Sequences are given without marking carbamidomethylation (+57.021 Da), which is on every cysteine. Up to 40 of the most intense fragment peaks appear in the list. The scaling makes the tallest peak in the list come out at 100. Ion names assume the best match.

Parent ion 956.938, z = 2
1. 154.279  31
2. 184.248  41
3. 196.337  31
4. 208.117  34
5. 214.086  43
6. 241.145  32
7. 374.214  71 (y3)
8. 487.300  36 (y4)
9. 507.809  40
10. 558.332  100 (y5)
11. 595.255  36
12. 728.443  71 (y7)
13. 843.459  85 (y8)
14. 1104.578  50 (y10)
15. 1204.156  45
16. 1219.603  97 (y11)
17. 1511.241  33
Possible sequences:
1) DSVDNYDNFDAVALAQR	90%
Mods: none
Calculated monoisotopic mass: 1911.8599 Da
Intensity explained: 58%
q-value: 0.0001
Protein match: Clathrin heavy chain (ASPBRDRAFT_75887, A0A1L9UI58)
Taxon: Aspergillus brasiliensis

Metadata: Taxon: Aspergillus brasiliensis CBS 101740. Proteins were cut into peptides with trypsin. The spectra were recorded on Q Exactive HF.